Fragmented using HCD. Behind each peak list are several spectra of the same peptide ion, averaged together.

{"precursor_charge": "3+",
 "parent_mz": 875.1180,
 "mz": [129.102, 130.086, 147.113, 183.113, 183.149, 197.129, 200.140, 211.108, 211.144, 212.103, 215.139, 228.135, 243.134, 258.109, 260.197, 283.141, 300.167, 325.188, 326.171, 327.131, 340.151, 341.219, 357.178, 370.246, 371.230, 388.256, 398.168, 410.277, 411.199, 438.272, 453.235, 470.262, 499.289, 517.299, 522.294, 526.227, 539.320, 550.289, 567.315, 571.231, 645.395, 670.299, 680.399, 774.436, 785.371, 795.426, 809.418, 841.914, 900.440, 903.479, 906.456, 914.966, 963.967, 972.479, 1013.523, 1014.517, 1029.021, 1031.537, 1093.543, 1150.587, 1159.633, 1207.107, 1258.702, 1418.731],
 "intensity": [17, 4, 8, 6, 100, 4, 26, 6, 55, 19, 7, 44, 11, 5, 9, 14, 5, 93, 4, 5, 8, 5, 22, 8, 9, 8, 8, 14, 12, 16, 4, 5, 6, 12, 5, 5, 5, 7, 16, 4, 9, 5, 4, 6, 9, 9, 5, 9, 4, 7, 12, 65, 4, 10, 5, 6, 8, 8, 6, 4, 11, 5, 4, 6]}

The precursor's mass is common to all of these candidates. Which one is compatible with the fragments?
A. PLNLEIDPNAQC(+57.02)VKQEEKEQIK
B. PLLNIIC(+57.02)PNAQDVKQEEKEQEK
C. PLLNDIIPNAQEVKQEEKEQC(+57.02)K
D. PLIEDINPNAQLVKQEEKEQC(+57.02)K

Select A (PLNLEIDPNAQC(+57.02)VKQEEKEQIK).

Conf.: firm, 99%
Labelled peaks:
mz,ion
147.11,y1
260.20,y2
388.26,y3
517.30,y4
645.40,y5
774.44,y6
903.48,y7
1031.54,y8
1159.63,y9
1258.70,y10
1418.73,y11
809.42,y13²⁺
914.97,y15²⁺
972.48,y16²⁺
1029.02,y17²⁺
1093.54,y18²⁺
1207.11,y20²⁺
211.14,b2
325.19,b3
438.27,b4
567.32,b5
680.40,b6
795.43,b7
129.10,y1-H2O
130.09,y1-NH3
370.25,y3-H2O
371.23,y3-NH3
499.29,y4-H2O
1013.52,y8-H2O
1014.52,y8-NH3
906.46,y15-NH3²⁺
963.97,y16-NH3²⁺
550.29,b5-NH3
183.15,a2
410.28,a4
539.32,a5
200.14,internal-LN-CO
212.10,internal-PN
215.14,internal-LE-CO
228.14,internal-LN
243.13,internal-LE
258.11,internal-QE
283.14,internal-PNA
326.17,internal-IDP
327.13,internal-DPN
341.22,internal-LNL
357.18,internal-NLE
398.17,internal-DPNA
411.20,internal-PNAQ
470.26,internal-LNLE
571.23,internal-PNAQC(+57.02)
670.30,internal-PNAQC(+57.02)V